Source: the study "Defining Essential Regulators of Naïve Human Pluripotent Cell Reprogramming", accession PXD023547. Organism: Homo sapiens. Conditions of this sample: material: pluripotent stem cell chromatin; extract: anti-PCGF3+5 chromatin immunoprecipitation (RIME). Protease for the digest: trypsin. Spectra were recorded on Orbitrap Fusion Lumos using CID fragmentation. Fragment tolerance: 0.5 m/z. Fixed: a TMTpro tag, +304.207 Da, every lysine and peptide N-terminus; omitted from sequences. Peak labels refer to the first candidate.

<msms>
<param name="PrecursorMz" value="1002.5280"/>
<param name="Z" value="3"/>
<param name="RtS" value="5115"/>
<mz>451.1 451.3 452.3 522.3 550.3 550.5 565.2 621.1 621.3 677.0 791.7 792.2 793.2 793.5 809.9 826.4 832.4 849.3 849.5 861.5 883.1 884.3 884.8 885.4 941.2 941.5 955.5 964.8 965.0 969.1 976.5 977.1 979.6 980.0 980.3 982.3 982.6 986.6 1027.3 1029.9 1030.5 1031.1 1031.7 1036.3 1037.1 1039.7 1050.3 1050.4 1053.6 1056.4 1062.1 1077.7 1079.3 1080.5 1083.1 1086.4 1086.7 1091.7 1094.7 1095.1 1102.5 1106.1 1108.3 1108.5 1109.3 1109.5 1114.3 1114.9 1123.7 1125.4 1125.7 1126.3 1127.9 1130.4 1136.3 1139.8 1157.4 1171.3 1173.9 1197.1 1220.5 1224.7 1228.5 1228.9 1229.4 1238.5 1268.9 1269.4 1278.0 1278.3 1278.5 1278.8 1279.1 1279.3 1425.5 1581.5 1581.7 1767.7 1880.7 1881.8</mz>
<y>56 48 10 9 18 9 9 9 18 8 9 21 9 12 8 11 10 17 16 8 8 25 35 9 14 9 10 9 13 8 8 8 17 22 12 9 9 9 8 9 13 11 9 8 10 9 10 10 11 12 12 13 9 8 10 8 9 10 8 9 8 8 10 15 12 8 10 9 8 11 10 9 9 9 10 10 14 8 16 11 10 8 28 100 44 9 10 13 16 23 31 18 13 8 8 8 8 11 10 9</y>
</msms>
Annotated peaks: [(451.1, "y1+ +K"), (550.3, "y2+ +V"), (621.3, "y3+ +A"), (792.2, "y5+ +GN"), (849.3, "y6+ +G"), (1125.4, "y8+ +EF"), (1238.5, "y9+ +I"), (565.2, "b2+ +FI"), (793.5, "b4+ +EV"), (1581.7, "b11+"), (1767.7, "b12+ +W"), (884.8, "b12++"), (1880.7, "b13+ +I"), (941.2, "b13++"), (1136.3, "b17++"), (1228.9, "b19++ +NA"), (1278.5, "b20++ +V"), (1881.8, "b13+ isotope")]
Best match: FIEVMQGSEQQWIEFGGNAVK
Confidence: 99%
PTMs: only the fixed ones
Chemical formula: C124[13C]14H211N29[15N]4O39S
Theoretical neutral mass: 3004.5614 Da
Precursor error: +0.3 ppm
Explained intensity: 30%
From protein: RNA-binding protein 12B (RBM12B, Q8IXT5)